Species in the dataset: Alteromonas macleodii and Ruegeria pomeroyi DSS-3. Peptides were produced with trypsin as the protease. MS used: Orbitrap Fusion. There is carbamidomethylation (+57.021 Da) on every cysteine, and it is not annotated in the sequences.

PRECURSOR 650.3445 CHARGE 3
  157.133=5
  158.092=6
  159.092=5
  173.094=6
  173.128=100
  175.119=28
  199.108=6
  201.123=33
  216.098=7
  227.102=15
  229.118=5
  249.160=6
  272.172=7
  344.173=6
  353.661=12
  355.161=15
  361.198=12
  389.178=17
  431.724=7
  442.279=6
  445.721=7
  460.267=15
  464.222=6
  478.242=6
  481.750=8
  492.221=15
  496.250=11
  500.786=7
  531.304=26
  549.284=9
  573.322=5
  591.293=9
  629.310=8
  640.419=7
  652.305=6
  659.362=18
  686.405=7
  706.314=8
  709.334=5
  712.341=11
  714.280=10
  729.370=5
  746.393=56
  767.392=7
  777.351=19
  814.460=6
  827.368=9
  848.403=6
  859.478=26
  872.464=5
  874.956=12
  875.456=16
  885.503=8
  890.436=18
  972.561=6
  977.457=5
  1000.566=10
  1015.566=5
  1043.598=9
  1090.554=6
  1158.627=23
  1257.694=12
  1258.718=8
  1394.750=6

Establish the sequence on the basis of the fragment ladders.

Given a precursor m/z of 650.3445 and a charge of 3+, the neutral mass equals 1948.012 Da.

The y ladder begins at 19.018 (water plus a proton) and is read from the C-terminus:
y1 175.119: +156.101 = R
y2 361.198: +186.079 = W
y3 460.267: +99.069 = V
y4 531.304: +71.037 = A
y5 659.362: +128.058 = Q
y6 746.393: +87.031 = S
y7 859.478: +113.085 = L/I
y8 972.561: +113.083 = L/I
y9 1043.598: +71.037 = A
y10 1158.627: +115.029 = D
y11 1257.694: +99.067 = V
y12 1394.750: +137.056 = H
From the end of the y ladder to the whole peptide (MH+): 554.27 = a gap, not read here

b series, N-terminal end first, starting from the mass of a proton (1.007):
b2 201.123: +200.116 = a gap, perhaps L/I + S, or T + V
b? 1090.554: +889.431 = a gap, not read here

b 201.123 plus y 1394.750 differs from the neutral mass plus two protons by 354.15 = a gap, not read here

Together the steps give [200.116 Da][354.15 Da]HVDALLSQAVWR, with each open stretch written as its mass. Read L as L or I.

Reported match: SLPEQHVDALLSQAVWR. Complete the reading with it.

SL weighs 200.116, for the gap of 200.116.
PEQ weighs 354.154, for the gap of 354.15.
The peptide's calculated mass is 1948.017 Da.

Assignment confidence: firm
Interpreted peaks:
ion	m/z
y1-17	158.092
immonium W	159.092
a2	173.128
y1	175.119
int PE-28	199.108
b2	201.123
int SQ	216.098
int PE	227.102
y2-17	344.173
int PEQ	355.161
y2	361.198
y3	460.267
int PEQH	492.221
y4	531.304
y5	659.362
int PEQHVD	706.314
y6-17	729.370
y6	746.393
y7	859.478
y15^2	874.956
y15^2 isotope	875.456
y8	972.561
y9	1043.598
b10	1090.554
y10	1158.627
y11	1257.694
y12	1394.750